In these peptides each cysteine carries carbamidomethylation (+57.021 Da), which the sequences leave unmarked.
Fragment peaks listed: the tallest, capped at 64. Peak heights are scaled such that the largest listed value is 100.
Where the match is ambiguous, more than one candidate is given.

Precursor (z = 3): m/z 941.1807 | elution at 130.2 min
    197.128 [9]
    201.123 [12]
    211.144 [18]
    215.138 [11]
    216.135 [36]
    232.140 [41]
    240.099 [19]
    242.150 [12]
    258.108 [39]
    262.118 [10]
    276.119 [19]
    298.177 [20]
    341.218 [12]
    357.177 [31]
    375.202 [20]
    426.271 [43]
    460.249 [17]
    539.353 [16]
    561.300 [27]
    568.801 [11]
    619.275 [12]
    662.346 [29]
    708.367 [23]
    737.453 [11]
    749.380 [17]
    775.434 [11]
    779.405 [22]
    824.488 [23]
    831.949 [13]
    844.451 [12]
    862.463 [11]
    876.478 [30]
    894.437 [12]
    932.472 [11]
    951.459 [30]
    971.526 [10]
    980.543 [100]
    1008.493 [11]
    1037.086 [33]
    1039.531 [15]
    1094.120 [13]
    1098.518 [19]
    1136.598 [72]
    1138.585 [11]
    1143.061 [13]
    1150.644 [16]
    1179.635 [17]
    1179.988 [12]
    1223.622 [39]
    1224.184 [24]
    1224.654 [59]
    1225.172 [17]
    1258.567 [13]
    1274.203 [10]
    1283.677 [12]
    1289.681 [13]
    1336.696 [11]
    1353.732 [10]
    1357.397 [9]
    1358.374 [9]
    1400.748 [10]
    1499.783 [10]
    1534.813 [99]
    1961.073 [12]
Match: SSTVFNLLPLSKPTLSPYTLTTLDGR (0.99)
Theoretical neutral mass: 2820.5273 Da
Mass error: -2.5 ppm
Intensity explained: 67%
Measured neutral mass: 2820.520 Da
Order not shown by the fragments: S1-T3, N6-L7, P9-S11, P13-T14, L23-D24, G25-R26
Marked peaks: 980.543 (y18²⁺), 1534.813 (y14), 1136.598 (y10), 426.271 (int PLSK), 232.140 (y2), 1223.622 (y11), 258.108 (b3-H2O), 216.135 (int SK), 1037.086 (y19²⁺), 357.177 (b4-H2O), 876.478 (y8), 662.346 (y6), 561.300 (y5), 1224.184 (y22²⁺), 298.177 (int PLS), 375.202 (int FNL), 276.119 (b3), 211.144 (int LP), 749.380 (b7), 460.249 (y4), 1150.644 (y21²⁺), 1039.531 (y9), 831.949 (y15²⁺), 201.123 (int TV), 341.218 (int NLL), 844.451 (b8-H2O), 619.275 (b6-NH3), 568.801 (y10²⁺), 775.434 (y7), 862.463 (b8), 1336.696 (y12), 215.138 (int TL), 262.118 (int FN), 971.526 (y18-H2O²⁺), 197.128 (int TL-H2O)

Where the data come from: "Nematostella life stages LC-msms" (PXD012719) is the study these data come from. This one is from Nematostella vectensis. Protein cleavage by trypsin. MS instrument: Q Exactive | fragmentation: HCD.